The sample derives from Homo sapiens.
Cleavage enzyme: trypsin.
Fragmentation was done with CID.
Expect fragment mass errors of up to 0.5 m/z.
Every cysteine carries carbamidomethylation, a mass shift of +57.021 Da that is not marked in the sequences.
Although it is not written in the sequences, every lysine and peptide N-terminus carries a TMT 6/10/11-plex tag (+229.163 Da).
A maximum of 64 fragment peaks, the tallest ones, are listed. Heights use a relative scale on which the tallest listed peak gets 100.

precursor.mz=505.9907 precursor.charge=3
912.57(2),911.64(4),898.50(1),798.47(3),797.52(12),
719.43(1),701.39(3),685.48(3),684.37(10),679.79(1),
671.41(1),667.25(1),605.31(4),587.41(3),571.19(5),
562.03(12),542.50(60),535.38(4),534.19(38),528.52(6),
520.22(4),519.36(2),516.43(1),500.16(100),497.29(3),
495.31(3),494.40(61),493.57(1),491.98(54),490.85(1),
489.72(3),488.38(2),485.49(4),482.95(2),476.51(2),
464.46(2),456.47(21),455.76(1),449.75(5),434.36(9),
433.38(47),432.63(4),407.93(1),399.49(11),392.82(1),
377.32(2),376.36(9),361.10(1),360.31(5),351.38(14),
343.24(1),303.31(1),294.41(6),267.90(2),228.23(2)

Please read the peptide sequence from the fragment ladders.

In neutral form, the 3+ precursor at m/z 505.9907 has a mass of 1514.950 Da.

We read the y series from the C-terminus, starting from water plus a proton (19.018):
y1 376.36: +357.34 = K(+229.16)
y2 433.38: +57.02 = G
y3 534.19: +100.81 = T
y4 605.31: +71.12 = A
Gap from the last y ion to MH+: 910.65 = an unresolved gap

b ions read from the N-terminal end; the starting point is a proton (1.007):
b(n) 684.37: +683.36 = a gap consistent with K(+229.16) + P, after taking off the terminal +229.16
b(n) 797.52: +113.15 = L/I
b(n) 911.64: +114.12 = N

Result: [683.36 Da]LNATGK, incomplete where a mass is shown. I and L are not distinguished.

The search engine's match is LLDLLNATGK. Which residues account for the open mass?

The gap of 683.36 is (tmt)-LLDL, calculated 683.442.
Its calculated mass is 1514.944 Da, and the precursor gives 1514.950.

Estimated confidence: 99%
What each peak is:
376.36,y1+
433.38,y2+
534.19,y3+
267.90,y3++
605.31,y4+
360.31,y5++
684.37,b4+
797.52,b5+
399.49,b5++
911.64,b6+
491.98,b7++
542.50,b8++
701.39,y5-H2O+
351.38,y5-H2O++
562.03,b9-H2O++
456.47,b6++ or b2+
500.16,parent-H2O+++
377.32,y1+ M+1
434.36,y2+ M+1
535.38,y3+ M+1
685.48,b4+ M+1
798.47,b5+ M+1
912.57,b6+ M+1